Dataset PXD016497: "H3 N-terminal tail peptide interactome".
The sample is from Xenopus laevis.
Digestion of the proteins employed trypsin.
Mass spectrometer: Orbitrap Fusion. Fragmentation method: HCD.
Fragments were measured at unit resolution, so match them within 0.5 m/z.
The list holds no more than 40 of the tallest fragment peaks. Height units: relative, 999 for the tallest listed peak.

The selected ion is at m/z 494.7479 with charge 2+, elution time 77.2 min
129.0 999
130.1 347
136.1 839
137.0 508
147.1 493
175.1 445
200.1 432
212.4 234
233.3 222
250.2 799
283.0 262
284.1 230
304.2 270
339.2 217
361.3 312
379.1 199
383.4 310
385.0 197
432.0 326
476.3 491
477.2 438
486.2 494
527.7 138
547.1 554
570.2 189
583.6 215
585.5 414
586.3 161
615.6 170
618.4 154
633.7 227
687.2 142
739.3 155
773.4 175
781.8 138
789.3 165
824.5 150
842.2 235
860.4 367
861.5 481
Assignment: KAQNPAECK
Confidence: 99%
Calculated monoisotopic mass: 987.4808 Da
Mass error: +0.5 ppm
Backbone bonds with an ion: 6 of 8
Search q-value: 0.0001
Measured neutral mass: 987.481 Da
Residues whose order the peaks leave open: Q3-N4, P5-A6
Matched peaks:
129.0  y(1)-H2O
147.1  y(1)
200.1  b(2)
250.2  y(2)
379.1  y(3)
547.1  y(5)
739.3  b(7)
789.3  y(7)
842.2  b(8)
860.4  y(8)